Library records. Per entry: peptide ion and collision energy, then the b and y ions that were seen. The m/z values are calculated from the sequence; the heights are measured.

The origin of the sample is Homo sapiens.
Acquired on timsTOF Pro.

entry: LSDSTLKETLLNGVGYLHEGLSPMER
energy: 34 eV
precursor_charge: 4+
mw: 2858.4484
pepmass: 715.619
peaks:
mz[316.15] = 637 [b3+]
mz[403.18] = 419 [b4+]
mz[435.20] = 580 [y3+]
mz[528.25] = 717 [y9++]
mz[617.31] = 306 [b6+]
mz[619.29] = 306 [y5+]
mz[694.84] = 717 [y12++]
mz[745.41] = 161 [b7+]
mz[764.91] = 72 [b15++]
mz[772.88] = 419 [y14++]
mz[789.39] = 886 [y7+]
mz[829.90] = 999 [y15++]
mz[874.45] = 516 [b8+]
mz[886.44] = 443 [y16++]
mz[918.43] = 500 [y8+]
mz[975.50] = 532 [b9+]
mz[1055.49] = 354 [y9+]
mz[1058.03] = 500 [y19++]
mz[1088.58] = 443 [b10+]
mz[1168.58] = 451 [y10+]
mz[1388.66] = 379 [y12+]
$$$$

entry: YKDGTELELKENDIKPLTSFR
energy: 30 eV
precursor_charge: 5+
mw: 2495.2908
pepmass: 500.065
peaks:
mz[407.19] = 504 [b3+]
mz[409.22] = 87 [y3+]
mz[510.27] = 795 [y4+]
mz[589.31] = 107 [b10++]
mz[623.35] = 708 [y5+]
mz[694.30] = 242 [b6+]
mz[720.40] = 824 [y6+]
mz[807.39] = 902 [b7+]
mz[848.50] = 999 [y7+]
mz[936.43] = 514 [b8+]
mz[1076.61] = 466 [y9+]
$$$$

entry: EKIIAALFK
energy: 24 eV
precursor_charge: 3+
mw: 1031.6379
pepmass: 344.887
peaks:
mz[258.14] = 999 [b2+]
mz[294.18] = 790 [y2+]
mz[370.24] = 209 [b7++]
mz[371.23] = 599 [b3+]
mz[407.27] = 390 [y3+]
mz[478.30] = 676 [y4+]
mz[549.34] = 866 [y5+]
mz[555.35] = 875 [b5+]
mz[626.39] = 409 [b6+]
mz[662.42] = 476 [y6+]
$$$$

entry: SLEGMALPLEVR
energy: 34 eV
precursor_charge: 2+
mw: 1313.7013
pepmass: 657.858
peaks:
mz[274.19] = 717 [y2+]
mz[330.17] = 557 [b3+]
mz[387.19] = 166 [b4+]
mz[516.31] = 147 [y4+]
mz[518.23] = 557 [b5+]
mz[589.27] = 500 [b6+]
mz[613.37] = 999 [y5+]
mz[726.45] = 692 [y6+]
mz[797.49] = 544 [y7+]
mz[928.53] = 211 [y8+]
mz[985.55] = 512 [y9+]
mz[1114.59] = 70 [y10+]
$$$$

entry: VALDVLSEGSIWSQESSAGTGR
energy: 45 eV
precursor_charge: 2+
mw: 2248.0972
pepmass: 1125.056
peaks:
mz[333.19] = 471 [y3+]
mz[390.21] = 879 [y4+]
mz[399.22] = 184 [b4+]
mz[461.25] = 999 [y5+]
mz[498.29] = 775 [b5+]
mz[548.28] = 296 [y6+]
mz[611.38] = 519 [b6+]
mz[635.31] = 647 [y7+]
mz[764.35] = 512 [y8+]
mz[892.41] = 471 [y9+]
mz[979.44] = 328 [y10+]
mz[1165.52] = 440 [y11+]
mz[1270.67] = 184 [b12+]
$$$$

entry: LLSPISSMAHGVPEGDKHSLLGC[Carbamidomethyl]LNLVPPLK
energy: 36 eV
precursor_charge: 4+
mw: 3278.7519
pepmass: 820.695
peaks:
mz[227.18] = 258 [b2+]
mz[314.21] = 375 [b3+]
mz[447.29] = 276 [y8++]
mz[454.30] = 999 [y4+]
mz[527.31] = 301 [y9++]
mz[553.37] = 177 [y5+]
mz[666.45] = 242 [y6+]
mz[738.88] = 282 [b15++]
mz[780.50] = 161 [y7+]
mz[780.95] = 164 [y14++]
mz[860.44] = 59 [b17++]
mz[928.97] = 168 [b18++]
mz[972.49] = 133 [b19++]
mz[1044.07] = 276 [y19++]
mz[1053.61] = 158 [y9+]
mz[1093.60] = 341 [y20++]
mz[1110.63] = 254 [y10+]
mz[1122.11] = 205 [y21++]
mz[1190.64] = 177 [y22++]
mz[1291.68] = 192 [y24++]
$$$$

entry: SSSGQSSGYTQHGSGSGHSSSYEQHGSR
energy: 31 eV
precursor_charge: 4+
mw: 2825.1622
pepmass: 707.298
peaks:
mz[447.18] = 633 [b5+]
mz[534.22] = 687 [b6+]
mz[569.25] = 874 [y10++]
mz[584.29] = 883 [y5+]
mz[781.83] = 678 [y15++]
mz[810.34] = 722 [y16++]
mz[876.40] = 321 [y7+]
mz[878.87] = 508 [y17++]
mz[993.43] = 705 [y19++]
mz[1050.46] = 89 [y9+]
mz[1070.44] = 830 [b11+]
mz[1146.98] = 999 [y22++]
$$$$

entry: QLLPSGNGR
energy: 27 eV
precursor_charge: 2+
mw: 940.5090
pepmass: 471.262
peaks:
mz[242.15] = 230 [b2+]
mz[355.23] = 144 [b3+]
mz[403.20] = 174 [y4+]
mz[490.24] = 318 [y5+]
mz[587.29] = 999 [y6+]
mz[700.37] = 517 [y7+]
mz[813.46] = 70 [y8+]
$$$$

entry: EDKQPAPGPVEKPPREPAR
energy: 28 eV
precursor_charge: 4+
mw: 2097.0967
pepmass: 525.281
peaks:
mz[299.65] = 194 [b5++]
mz[343.21] = 167 [y3+]
mz[363.21] = 212 [y6++]
mz[373.17] = 153 [b3+]
mz[411.73] = 219 [y7++]
mz[412.20] = 106 [b8++]
mz[472.25] = 144 [y4+]
mz[475.78] = 250 [y8++]
mz[501.23] = 999 [b4+]
mz[540.30] = 286 [y9++]
mz[589.84] = 555 [y10++]
mz[598.28] = 133 [b5+]
mz[638.36] = 230 [y11++]
mz[666.87] = 225 [y12++]
mz[669.32] = 228 [b6+]
mz[687.36] = 171 [b13++]
mz[715.40] = 363 [y13++]
mz[725.41] = 88 [y6+]
mz[750.92] = 230 [y14++]
mz[799.44] = 142 [y15++]
mz[822.46] = 77 [y7+]
mz[950.55] = 110 [y8+]
$$$$

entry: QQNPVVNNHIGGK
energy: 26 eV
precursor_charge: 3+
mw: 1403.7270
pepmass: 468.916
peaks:
mz[261.16] = 999 [y3+]
mz[468.22] = 412 [b4+]
mz[511.30] = 798 [y5+]
mz[517.79] = 816 [y10++]
mz[739.38] = 760 [y7+]
mz[838.45] = 825 [y8+]
mz[937.52] = 477 [y9+]
$$$$

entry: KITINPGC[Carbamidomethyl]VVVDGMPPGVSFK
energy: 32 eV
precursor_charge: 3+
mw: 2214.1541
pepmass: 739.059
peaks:
mz[334.21] = 999 [b6++]
mz[362.72] = 274 [b7++]
mz[366.21] = 678 [y7++]
mz[381.21] = 380 [y3+]
mz[431.73] = 696 [y8++]
mz[456.32] = 494 [b4+]
mz[480.28] = 488 [y4+]
mz[492.27] = 511 [b9++]
mz[541.80] = 452 [b10++]
mz[570.36] = 488 [b5+]
mz[591.34] = 482 [b11++]
mz[634.36] = 518 [y6+]
mz[648.85] = 428 [b12++]
mz[677.36] = 523 [b13++]
mz[724.44] = 351 [b7+]
mz[731.41] = 767 [y7+]
mz[774.88] = 440 [y15++]
mz[823.41] = 351 [y16++]
mz[862.45] = 416 [y8+]
mz[880.43] = 137 [y17++]
mz[884.47] = 333 [b8+]
mz[919.47] = 309 [y9+]
mz[983.53] = 137 [b9+]
mz[987.49] = 488 [y19++]
mz[1034.50] = 488 [y10+]
mz[1133.57] = 250 [y11+]
mz[1353.72] = 65 [b13+]
$$$$